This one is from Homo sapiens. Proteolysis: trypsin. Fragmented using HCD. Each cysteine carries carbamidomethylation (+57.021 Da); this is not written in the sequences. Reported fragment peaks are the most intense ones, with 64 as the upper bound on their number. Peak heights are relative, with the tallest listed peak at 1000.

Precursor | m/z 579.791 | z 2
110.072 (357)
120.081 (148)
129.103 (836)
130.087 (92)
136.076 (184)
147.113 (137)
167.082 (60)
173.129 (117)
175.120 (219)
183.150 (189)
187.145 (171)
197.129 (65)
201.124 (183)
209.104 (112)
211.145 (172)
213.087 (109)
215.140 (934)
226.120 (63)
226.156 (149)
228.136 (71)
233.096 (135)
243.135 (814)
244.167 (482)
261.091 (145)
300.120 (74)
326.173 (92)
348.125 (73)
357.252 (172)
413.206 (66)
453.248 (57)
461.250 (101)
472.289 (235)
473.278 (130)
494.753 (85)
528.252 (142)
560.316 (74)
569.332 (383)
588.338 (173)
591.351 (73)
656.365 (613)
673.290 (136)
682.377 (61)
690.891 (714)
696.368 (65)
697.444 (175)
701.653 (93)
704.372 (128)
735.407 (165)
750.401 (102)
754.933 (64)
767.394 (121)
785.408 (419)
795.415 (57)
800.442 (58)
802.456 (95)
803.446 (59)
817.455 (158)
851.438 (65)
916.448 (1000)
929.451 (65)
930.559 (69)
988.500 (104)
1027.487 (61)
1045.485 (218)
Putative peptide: LQ[+0.9840]MESPDLPK [almost certain, 99%]
Formula: C50H83N11O18S
Share of listed intensity explained: 59%
Cleavages seen: 8 of 9
Protein's organism: Homo sapiens
Precursor neutral mass: 1157.567 Da
Peak assignments:
110.072 (357) ?
120.081 (148) ?
129.103 (836) y1-H2O
130.087 (92) y1-NH3
136.076 (184) ?
147.113 (137) y1
167.082 (60) ?
173.129 (117) ?
175.120 (219) ?
183.150 (189) internal LP-CO
187.145 (171) ?
197.129 (65) ?
201.124 (183) ?
209.104 (112) ?
211.145 (172) internal LP
213.087 (109) internal PD
215.140 (934) a2
226.120 (63) ?
226.156 (149) y2-H2O
228.136 (71) ?
233.096 (135) internal Q[+0.9840]M-CO
243.135 (814) b2
244.167 (482) y2
261.091 (145) internal Q[+0.9840]M
300.120 (74) internal SPD
326.173 (92) internal PDL
348.125 (73) internal MES
357.252 (172) y3
413.206 (66) internal SPDL
453.248 (57) ?
461.250 (101) ?
472.289 (235) ?
473.278 (130) ?
494.753 (85) ?
528.252 (142) ?
560.316 (74) ?
569.332 (383) y5
588.338 (173) ?
591.351 (73) ?
656.365 (613) y6
673.290 (136) ?
682.377 (61) ?
690.891 (714) ?
696.368 (65) ?
697.444 (175) ?
701.653 (93) ?
704.372 (128) ?
735.407 (165) ?
750.401 (102) ?
754.933 (64) ?
767.394 (121) y7-H2O
785.408 (419) y7
795.415 (57) ?
800.442 (58) ?
802.456 (95) ?
803.446 (59) ?
817.455 (158) ?
851.438 (65) ?
916.448 (1000) y8
929.451 (65) ?
930.559 (69) ?
988.500 (104) ?
1027.487 (61) y9-H2O
1045.485 (218) y9